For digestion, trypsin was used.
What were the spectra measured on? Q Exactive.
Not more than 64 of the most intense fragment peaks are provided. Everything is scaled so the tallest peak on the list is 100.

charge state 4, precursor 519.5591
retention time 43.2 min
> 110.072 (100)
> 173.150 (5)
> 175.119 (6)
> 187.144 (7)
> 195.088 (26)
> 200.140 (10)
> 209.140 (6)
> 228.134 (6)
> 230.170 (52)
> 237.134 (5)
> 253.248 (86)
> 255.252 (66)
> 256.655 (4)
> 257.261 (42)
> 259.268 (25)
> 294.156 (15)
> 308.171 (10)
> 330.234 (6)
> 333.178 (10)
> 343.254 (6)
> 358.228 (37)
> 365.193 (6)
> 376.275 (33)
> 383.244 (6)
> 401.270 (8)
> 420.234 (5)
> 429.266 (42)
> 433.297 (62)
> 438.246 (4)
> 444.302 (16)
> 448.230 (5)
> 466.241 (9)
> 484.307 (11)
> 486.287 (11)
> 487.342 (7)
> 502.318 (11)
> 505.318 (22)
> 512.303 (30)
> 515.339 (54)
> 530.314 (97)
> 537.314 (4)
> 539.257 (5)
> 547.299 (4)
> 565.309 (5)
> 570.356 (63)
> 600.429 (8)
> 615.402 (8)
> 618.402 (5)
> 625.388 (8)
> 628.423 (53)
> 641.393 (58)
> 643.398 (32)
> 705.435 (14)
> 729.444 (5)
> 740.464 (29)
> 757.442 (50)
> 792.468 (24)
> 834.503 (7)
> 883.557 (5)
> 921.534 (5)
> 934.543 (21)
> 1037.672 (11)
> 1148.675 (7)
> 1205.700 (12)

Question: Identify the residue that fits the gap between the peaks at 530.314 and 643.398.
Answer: The residue matching the gap of 113.084 is leucine or isoleucine (L/I), residue mass 113.084.

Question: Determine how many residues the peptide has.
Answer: Residue count: 16.

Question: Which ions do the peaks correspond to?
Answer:
110.072  Imm-H
530.314  b3
570.356  y3
433.297  y2
641.393  y4
230.170  cleaved tag
757.442  b5
429.266  b2
358.228  b1
376.275  y1
643.398  b4
512.303  b3-18
740.464  y5
195.088  internal GH
934.543  y7
294.156  internal GHV
1205.700  y10
502.318  a3
308.171  internal IGH
200.140  internal IN-28
615.402  a4
625.388  b4-18
401.270  a2
1148.675  y9
330.234  a1
228.134  internal IN
209.140  internal HV-28
365.193  internal GHVA
237.134  internal HV
729.444  a5

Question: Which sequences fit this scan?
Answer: [+229.1629]-QATINIGTIGHVAHGK[+229.1629] - 99%
Apparently also in the isolation window: [+229.1629]-LTALHSSIEK[+229.1629] (3+, m/z 519.65): b2 444.302, y2 505.318, b3 515.339, y3 618.402, b4 628.423, y4 705.435, y5 792.468